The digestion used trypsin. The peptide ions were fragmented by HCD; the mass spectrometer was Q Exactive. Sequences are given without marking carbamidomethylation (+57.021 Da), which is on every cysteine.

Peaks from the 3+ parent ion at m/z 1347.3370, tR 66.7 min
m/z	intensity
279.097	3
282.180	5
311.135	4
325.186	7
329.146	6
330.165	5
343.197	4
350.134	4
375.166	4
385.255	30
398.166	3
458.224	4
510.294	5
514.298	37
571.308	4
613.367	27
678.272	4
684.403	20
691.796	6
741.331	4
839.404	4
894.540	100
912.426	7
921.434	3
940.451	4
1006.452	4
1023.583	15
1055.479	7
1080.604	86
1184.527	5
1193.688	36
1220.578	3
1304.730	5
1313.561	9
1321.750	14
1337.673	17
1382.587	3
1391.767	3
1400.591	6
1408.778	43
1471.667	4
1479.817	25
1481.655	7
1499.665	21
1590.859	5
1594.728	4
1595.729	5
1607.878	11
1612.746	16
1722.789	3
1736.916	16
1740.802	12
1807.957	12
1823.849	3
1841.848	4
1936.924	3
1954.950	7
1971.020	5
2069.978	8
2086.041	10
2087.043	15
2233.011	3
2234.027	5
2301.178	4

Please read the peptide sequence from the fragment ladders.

The precursor at m/z 1347.3370, charge 3+, has a neutral mass of 4038.989 Da.

y fragments, read from the C-terminus, starting with one water and one proton (19.018):
y? 385.255: +366.237 = an unread stretch
y? 514.298: +129.043 = E
y? 613.367: +99.069 = V
y? 684.403: +71.036 = A
y? 894.540: +210.137 = perhaps L/I + P (order unknown)
y? 1023.583: +129.043 = E
y? 1080.604: +57.021 = G
y? 1193.688: +113.084 = L/I
y? 1321.750: +128.062 = Q
y? 1408.778: +87.028 = S
y? 1479.817: +71.039 = A
y? 1607.878: +128.061 = Q
y? 1736.916: +129.038 = E
y? 1807.957: +71.041 = A
y? 1971.020: +163.063 = Y
y? 2086.041: +115.021 = D
Last y ion to MH+: 1953.96 = an unread stretch

b series read N-terminus first; origin at a proton (1.007):
b? 839.404: +838.397 = an unread stretch
b? 940.451: +101.047 = T
b? 1055.479: +115.028 = D
b? 1184.527: +129.048 = E
b? 1313.561: +129.034 = E
b? 1400.591: +87.030 = S
b? 1499.665: +99.074 = V
b? 1612.746: +113.081 = L/I
b? 1740.802: +128.056 = Q
b? 1841.848: +101.046 = T
b? 1954.950: +113.102 = L/I
b? 2069.978: +115.028 = D

Sequence with mass gaps: [838.397 Da]TDEESVLQTLDYAEQASQLGE[210.137 Da]AVE[366.237 Da]. Read L as L or I.

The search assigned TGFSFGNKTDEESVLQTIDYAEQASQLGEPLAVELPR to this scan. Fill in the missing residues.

The gap of 838.397 is TGFSFGNK, calculated 838.397.
The gap of 210.137 is PL, calculated 210.137.
The gap of 366.237 is LPR, calculated 366.238.
The whole peptide comes to 4038.970 Da, against 4038.989 measured.

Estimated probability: 0.99
Ion assignments: int(DY) = 279.097 | int(PLA) = 282.180 | int(AEQ-H2O) = 311.135 | int(LQT-H2O) = 325.186 | int(AEQ) = 329.146 | int(TID) = 330.165 | int(LQT) = 343.197 | int(DYA) = 350.134 | b4-H2O = 375.166 | y3 = 385.255 | int(QTID) = 458.224 | int(PLAVE) = 510.294 | y4 = 514.298 | y5 = 613.367 | y6 = 684.403 | b13-H2O(2+) = 691.796 | b14-H2O(2+) = 741.331 | b8 = 839.404 | y8 = 894.540 | b17-H2O(2+) = 912.426 | b17(2+) = 921.434 | b9 = 940.451 | y9 = 1023.583 | b10 = 1055.479 | y10 = 1080.604 | b11 = 1184.527 | y11 = 1193.688 | y12-NH3 = 1304.730 | b12 = 1313.561 | y12 = 1321.750 | b13-H2O = 1382.587 | b13 = 1400.591 | y13 = 1408.778 | a14 = 1471.667 | y14 = 1479.817 | b14-H2O = 1481.655 | b14 = 1499.665 | y15-NH3 = 1590.859 | b15-H2O = 1594.728 | b15-NH3 = 1595.729 | y15 = 1607.878 | b15 = 1612.746 | b16-H2O = 1722.789 | y16 = 1736.916 | b16 = 1740.802 | y17 = 1807.957 | b17-H2O = 1823.849 | b17 = 1841.848 | b18-H2O = 1936.924 | b18 = 1954.950 | y18 = 1971.020 | b19 = 2069.978 | y19 = 2086.041 | y19 isotope = 2087.043 | b20 = 2233.011 | b20 isotope = 2234.027